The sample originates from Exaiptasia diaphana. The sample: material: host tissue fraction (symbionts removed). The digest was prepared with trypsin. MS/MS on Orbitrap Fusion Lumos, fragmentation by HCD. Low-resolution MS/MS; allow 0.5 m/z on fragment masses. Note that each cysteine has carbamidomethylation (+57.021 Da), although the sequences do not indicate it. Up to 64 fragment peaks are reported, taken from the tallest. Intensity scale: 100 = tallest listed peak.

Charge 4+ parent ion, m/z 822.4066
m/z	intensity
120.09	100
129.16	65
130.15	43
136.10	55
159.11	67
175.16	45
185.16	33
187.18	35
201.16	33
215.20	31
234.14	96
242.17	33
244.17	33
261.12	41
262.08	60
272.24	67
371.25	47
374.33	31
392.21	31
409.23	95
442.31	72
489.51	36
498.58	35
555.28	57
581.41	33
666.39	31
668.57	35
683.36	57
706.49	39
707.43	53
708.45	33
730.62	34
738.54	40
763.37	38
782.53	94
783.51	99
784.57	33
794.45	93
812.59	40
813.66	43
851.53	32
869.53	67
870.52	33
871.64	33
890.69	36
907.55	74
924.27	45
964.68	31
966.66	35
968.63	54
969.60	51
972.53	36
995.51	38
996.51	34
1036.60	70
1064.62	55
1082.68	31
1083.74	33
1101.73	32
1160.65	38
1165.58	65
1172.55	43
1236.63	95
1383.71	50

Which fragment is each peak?
imm. F 120.09
imm. Y 136.10
imm. W 159.11
y1 175.16
y2 272.24
y3 371.25
y4 442.31
y5 555.28
b6 or y6 683.36
y7 812.59
y8 869.53
y8 M+1 870.52
b18++ 964.68
y9 968.63
b9 995.51
y10 1083.74

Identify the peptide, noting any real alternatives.
WTNSGHQIAVGDDDGKVFIYDVGEQLAVPR - very high, 99%

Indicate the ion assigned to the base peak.
The signal at m/z 120.09 is annotated imm. F: the immonium ion of phenylalanine.

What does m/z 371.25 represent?
The signal at m/z 371.25 is annotated y3: the last 3 residues (VPR), charge 1+.

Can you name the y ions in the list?
y1, y2, y3, y4, y5, y7, y8, y9 and y10.

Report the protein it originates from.
Uncharacterized protein (A0A913XL75), residues 99 to 128.